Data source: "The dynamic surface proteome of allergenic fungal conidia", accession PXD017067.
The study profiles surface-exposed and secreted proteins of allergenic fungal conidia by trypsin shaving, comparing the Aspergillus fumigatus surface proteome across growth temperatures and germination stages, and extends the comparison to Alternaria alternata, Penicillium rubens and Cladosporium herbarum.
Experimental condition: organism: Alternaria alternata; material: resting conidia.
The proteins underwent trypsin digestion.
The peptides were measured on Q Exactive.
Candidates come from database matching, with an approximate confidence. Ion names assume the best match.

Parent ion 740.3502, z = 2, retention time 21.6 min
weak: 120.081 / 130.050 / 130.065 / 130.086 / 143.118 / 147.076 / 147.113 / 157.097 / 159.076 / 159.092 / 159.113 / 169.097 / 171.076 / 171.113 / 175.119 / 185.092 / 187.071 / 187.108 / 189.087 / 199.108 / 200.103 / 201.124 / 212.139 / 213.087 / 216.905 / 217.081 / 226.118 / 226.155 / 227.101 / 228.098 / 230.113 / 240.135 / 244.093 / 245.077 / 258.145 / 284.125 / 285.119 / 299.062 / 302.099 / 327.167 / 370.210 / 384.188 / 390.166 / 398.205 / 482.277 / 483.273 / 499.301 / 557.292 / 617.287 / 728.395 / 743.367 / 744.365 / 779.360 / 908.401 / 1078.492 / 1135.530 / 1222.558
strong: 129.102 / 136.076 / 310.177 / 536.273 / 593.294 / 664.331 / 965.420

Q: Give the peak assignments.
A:
129.10 → a2
965.42 → y9
310.18 → y2
593.29 → y5
536.27 → y4
664.33 → y6
136.08 → Y immonium
779.36 → y7
157.10 → b2
227.10 → int(PE)
1135.53 → y11
258.15 → b3
240.14 → b3-18
147.11 → y1
171.08 → int(TS-18)
159.08 → int(GT)
187.07 → int(GE)
226.12 → int(AGP)
171.11 → int(GL)
284.13 → int(GPE)
130.09 → y1-17
217.08 → int(ED-28)
1222.56 → y12
143.12 → int(GL-28)
908.40 → y8
390.17 → int(PEY)
199.11 → int(PE-28)
384.19 → b5-18
189.09 → int(TS)
245.08 → int(ED)
244.09 → int(DAG)
302.10 → int(GED)
327.17 → b4-18

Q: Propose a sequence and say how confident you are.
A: VGTSGLGEDAGPEYK
Estimated probability: 99%

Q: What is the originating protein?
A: NAD(+) diphosphatase (AA0117_g2496, A0A177DS68, Alternaria alternata), residues 362 to 376.